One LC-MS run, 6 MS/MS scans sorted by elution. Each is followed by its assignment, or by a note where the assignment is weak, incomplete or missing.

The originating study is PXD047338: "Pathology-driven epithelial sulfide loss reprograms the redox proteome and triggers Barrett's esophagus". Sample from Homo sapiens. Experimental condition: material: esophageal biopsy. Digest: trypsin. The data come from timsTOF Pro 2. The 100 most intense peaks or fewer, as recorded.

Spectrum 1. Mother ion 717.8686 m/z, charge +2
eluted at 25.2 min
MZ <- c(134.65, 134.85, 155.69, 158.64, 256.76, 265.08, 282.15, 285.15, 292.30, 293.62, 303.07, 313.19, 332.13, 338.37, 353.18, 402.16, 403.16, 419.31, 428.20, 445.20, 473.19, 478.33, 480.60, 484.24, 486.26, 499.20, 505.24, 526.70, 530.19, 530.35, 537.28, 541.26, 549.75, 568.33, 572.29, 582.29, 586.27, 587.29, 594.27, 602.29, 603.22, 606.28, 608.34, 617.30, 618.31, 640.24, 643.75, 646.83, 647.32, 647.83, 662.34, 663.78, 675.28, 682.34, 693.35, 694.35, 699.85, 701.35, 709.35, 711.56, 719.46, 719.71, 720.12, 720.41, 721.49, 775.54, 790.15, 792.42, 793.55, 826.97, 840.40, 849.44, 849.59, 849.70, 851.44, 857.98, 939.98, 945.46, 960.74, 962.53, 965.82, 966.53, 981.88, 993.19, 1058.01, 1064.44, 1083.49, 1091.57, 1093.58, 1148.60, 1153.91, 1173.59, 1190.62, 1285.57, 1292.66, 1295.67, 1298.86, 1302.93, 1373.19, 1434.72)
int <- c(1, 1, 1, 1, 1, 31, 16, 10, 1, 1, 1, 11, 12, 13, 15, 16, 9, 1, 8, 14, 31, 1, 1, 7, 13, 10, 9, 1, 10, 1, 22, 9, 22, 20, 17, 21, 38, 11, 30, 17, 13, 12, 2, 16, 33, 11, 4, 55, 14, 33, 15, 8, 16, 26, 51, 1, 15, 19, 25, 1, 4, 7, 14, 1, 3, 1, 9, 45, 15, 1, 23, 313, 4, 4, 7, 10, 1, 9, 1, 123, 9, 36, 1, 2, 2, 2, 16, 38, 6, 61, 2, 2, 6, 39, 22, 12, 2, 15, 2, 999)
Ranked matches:
1) AAGSGELGVTM[Oxidation]KGP[Oxidation]K	65%
Fragment matches: a6 = 445.20; b6 = 473.19; y10-H2O++ = 537.28; b7 = 586.27; y12++ = 618.31; y13++ = 646.83; y13++ M+1 = 647.32; y14++ = 682.34; y6 = 693.35; y6 M+1 = 694.35; prec-NH3++ = 709.35; y7 = 792.42; y8 = 849.44; y9 = 962.53; y10 = 1091.57; y11 = 1148.60; y13 = 1292.66; prec = 1434.72

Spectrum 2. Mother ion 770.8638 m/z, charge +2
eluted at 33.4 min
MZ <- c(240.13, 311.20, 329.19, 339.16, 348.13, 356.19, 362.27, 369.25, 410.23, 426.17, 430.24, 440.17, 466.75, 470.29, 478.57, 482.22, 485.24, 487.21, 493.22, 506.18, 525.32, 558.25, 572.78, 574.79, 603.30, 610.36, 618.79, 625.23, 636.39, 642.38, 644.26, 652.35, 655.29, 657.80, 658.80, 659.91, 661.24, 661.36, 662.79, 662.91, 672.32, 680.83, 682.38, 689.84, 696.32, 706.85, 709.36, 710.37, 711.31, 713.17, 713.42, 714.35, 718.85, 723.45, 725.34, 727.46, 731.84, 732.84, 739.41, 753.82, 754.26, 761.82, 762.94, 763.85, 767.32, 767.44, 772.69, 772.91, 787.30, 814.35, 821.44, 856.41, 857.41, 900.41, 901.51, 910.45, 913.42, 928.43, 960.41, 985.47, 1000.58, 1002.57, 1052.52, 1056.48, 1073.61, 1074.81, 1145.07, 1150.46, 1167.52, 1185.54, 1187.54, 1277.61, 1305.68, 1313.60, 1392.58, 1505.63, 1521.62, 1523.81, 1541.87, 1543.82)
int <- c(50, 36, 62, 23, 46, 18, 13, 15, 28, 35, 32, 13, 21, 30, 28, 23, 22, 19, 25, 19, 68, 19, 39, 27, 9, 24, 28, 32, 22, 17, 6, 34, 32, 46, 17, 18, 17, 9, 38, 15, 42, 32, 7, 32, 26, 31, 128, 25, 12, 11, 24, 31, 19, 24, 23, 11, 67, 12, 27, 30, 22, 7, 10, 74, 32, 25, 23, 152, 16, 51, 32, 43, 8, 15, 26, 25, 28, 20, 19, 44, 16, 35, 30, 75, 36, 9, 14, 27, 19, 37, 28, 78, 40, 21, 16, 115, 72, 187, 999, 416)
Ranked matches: no confident match

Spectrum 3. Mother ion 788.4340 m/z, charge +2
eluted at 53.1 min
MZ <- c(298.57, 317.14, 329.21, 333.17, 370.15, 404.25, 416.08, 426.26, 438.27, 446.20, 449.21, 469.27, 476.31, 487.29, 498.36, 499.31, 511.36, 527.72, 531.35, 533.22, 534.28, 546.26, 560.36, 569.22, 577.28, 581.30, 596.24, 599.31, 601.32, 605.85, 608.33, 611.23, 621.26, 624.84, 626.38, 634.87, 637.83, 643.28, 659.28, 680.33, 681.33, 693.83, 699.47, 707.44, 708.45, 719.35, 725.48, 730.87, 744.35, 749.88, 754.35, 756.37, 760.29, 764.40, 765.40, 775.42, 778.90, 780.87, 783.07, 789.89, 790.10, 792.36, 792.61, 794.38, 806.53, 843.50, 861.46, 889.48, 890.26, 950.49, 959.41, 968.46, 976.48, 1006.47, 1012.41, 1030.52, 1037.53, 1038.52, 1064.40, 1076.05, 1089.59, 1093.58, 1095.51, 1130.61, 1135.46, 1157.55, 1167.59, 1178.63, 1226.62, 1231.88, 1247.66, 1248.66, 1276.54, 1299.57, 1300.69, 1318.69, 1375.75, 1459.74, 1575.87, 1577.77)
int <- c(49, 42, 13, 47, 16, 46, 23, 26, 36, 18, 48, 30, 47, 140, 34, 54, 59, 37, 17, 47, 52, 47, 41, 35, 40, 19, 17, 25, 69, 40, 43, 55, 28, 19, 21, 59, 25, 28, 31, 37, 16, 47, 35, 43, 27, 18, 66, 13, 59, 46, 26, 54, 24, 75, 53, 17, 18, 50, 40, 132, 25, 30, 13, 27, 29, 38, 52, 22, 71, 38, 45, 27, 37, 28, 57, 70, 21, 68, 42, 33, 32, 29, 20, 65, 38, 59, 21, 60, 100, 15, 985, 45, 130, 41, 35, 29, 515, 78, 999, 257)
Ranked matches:
1) SLKPISVSYNPATAK	98%
Fragment matches: b3 = 329.21; b4 = 426.26; internal YNPA = 446.20; y5-H2O = 469.27; y5 = 487.29; y6 = 601.32; b6 = 626.38; b7-H2O = 707.44; b7-H2O M+1 = 708.45; y7 = 764.40; y7 M+1 = 765.40; y9 = 950.49; y10 = 1037.53; b10 = 1089.59; y12 = 1247.66; y12 M+1 = 1248.66; y13 = 1375.75; prec = 1575.87

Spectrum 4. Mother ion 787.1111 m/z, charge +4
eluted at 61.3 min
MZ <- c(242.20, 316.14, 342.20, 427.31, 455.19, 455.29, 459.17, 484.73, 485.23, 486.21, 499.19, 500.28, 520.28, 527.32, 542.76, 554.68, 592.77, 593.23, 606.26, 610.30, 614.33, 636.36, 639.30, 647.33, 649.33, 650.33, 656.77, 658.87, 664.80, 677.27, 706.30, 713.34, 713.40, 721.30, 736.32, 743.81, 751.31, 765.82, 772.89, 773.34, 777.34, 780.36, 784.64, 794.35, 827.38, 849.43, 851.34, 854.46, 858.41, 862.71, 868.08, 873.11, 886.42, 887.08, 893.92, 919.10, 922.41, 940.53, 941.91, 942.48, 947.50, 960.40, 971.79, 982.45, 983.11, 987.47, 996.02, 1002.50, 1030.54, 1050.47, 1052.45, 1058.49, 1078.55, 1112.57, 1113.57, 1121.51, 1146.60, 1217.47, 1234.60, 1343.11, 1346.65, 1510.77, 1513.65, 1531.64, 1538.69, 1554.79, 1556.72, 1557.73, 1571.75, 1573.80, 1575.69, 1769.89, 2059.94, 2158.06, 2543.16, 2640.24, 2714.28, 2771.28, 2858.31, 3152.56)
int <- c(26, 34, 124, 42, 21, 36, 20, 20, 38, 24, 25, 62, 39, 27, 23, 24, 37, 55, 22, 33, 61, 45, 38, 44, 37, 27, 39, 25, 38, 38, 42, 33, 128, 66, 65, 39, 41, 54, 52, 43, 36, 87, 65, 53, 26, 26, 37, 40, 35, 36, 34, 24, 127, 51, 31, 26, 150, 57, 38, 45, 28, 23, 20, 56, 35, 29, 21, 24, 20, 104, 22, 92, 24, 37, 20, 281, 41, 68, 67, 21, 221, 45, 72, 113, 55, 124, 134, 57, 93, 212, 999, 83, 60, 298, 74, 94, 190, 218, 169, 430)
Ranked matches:
1) EASSGGGGSSSNFHIN[Deamidated]VEESVDGQVVSSHKR	45%
2) EASSGGGGSSSN[Deamidated]FHINVEESVDGQVVSSHKR	20%
Fragment matches for the leading candidate: y5 = 614.33; y6 = 713.40; b18-NH3++ = 851.34; y25+++ = 886.42; y8 = 940.53; y17++ = 942.48; y29+++ = 982.45; y18-NH3++ = 1002.50; y10 = 1112.57; y10 M+1 = 1113.57; y23 = 2543.16; y25-NH3 = 2640.24; y26 = 2714.28; y27 = 2771.28; y28 = 2858.31

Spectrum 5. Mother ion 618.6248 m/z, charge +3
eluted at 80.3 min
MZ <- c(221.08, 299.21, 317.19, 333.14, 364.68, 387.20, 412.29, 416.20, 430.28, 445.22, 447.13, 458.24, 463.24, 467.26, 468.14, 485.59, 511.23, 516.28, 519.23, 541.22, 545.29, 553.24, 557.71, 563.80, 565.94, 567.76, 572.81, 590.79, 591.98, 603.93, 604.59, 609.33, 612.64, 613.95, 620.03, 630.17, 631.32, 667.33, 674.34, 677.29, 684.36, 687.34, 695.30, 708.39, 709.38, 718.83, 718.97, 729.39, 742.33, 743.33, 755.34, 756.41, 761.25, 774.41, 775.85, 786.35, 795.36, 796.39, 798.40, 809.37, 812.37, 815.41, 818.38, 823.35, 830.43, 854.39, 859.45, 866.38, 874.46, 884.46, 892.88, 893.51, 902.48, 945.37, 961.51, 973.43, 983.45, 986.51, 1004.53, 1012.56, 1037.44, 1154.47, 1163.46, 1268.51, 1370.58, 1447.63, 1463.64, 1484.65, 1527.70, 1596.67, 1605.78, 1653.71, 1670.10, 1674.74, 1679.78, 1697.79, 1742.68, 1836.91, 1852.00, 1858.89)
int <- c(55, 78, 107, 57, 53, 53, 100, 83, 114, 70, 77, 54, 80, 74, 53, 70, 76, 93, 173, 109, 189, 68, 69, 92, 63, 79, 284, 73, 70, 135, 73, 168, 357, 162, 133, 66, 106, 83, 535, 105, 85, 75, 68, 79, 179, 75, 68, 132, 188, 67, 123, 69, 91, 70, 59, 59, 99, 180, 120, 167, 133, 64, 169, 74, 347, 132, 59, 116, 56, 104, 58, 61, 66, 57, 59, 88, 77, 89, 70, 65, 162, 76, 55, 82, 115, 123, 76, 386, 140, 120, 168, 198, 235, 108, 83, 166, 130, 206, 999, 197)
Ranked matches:
1) GVGIISEGNETVEDIAAR with an aluminium ion in place of three protons (+23.958 Da); the site is not settled	40%
Fragment matches: y3 = 317.19; y4 = 430.28; y5 = 545.29; prec-H2O+++ = 612.64; y6 = 674.34; y14-H2O++ = 755.34; y15-NH3++ = 812.37; y8 = 874.46; y14 = 1527.70; b17 = 1679.78; y16 = 1697.79

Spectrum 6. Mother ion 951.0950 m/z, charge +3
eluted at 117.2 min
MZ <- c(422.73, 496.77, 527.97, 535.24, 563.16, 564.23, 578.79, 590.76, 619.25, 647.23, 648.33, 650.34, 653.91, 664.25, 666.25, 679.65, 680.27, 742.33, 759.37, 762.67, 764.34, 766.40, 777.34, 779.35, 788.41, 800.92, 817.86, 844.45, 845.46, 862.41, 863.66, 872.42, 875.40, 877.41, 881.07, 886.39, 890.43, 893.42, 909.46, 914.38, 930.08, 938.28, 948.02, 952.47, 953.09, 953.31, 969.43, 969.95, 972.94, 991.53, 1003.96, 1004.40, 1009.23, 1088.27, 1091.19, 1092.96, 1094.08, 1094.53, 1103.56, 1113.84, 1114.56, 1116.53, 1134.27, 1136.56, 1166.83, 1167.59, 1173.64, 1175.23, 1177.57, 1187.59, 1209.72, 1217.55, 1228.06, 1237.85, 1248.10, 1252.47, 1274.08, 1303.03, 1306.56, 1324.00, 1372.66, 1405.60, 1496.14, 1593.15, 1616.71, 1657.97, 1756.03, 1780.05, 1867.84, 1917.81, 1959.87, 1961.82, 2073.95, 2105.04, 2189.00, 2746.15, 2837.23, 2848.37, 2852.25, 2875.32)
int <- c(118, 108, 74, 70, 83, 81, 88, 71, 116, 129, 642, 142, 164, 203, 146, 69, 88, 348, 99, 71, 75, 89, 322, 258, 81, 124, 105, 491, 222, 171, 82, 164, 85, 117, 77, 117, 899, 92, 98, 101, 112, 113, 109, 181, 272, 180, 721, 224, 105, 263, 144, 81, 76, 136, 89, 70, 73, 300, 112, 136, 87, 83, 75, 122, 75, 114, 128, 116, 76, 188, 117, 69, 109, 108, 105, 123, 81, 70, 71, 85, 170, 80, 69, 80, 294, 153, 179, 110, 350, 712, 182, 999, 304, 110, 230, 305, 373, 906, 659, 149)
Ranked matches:
1) SSEM[Oxidation]NVLIPTEGGDFNEFPVPEQFK with an aluminium ion in place of three protons (+23.958 Da) (unlocalised)	40%
Fragment matches: y7++ = 422.73; b6-NH3 = 647.23; y5 = 648.33; b6 = 664.25; b7 = 777.34; y14++ = 817.86; y7 = 844.45; y7 M+1 = 845.46; b8-H2O = 872.42; b8 = 890.43; y8 = 991.53; y19++ = 1094.53; y9-NH3 = 1103.56; b11 = 1217.55; y14-H2O = 1616.71; y17 = 1961.82